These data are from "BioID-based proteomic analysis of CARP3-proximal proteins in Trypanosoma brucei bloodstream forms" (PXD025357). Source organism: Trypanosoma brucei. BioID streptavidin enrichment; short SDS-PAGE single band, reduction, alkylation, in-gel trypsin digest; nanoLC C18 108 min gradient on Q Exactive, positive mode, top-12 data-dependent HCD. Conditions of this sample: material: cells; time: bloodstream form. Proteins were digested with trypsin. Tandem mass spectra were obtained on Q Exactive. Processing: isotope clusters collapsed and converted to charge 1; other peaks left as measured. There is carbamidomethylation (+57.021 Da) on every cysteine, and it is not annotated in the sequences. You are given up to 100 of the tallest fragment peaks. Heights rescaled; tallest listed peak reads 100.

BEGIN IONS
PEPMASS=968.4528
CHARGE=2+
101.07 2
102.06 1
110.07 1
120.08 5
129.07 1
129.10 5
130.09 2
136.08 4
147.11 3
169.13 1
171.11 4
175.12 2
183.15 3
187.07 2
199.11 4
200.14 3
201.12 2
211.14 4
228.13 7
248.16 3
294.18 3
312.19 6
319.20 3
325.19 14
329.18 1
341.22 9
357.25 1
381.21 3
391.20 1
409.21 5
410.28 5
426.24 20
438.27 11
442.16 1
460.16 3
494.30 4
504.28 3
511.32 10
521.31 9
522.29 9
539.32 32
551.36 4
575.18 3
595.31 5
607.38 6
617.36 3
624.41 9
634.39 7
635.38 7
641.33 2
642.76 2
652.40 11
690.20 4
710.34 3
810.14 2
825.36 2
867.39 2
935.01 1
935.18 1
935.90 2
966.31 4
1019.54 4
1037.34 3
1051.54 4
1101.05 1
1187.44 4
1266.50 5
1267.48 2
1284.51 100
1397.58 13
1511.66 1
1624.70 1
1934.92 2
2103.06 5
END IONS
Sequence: TPLNLIPSCDDDFEATK (secure)
Modified residues: only the fixed ones | Molecular formula: C83H130N20O31S | Bonds covered: 12 of 16 | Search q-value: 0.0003 | Species: Trypanosoma brucei | Order taken from the database: T1-P2, S8-D10, F13-E14
Fragment matches:
immonium E: 102.06
immonium F: 120.08
y1-H2O+: 129.10
y1-NH3+: 130.09
y1+: 147.11
a2+: 171.11
int PL-CO: 183.15
b2+: 199.11
int LN-CO: 200.14
int PL: 211.14
int LN: 228.13
y2+: 248.16
b3-H2O+: 294.18
b3+: 312.19
y3+: 319.20
int PLN: 325.19
int LNL: 341.22
b4-NH3+: 409.21
b4+: 426.24
int PLNL: 438.27
a5+: 511.32
b5-H2O+: 521.31
b5-NH3+: 522.29
b5+: 539.32
int PLNLI: 551.36
int PSCDD: 575.18
y5+: 595.31
a6+: 624.41
b6-H2O+: 634.39
b6-NH3+: 635.38
y11++: 642.76
b6+: 652.40
int PSCDDD: 690.20
y6+: 710.34
y7+: 825.36
y10+: 1187.44
y11-H2O+: 1266.50
y11-NH3+: 1267.48
y11+: 1284.51
y12+: 1397.58
y14+: 1624.70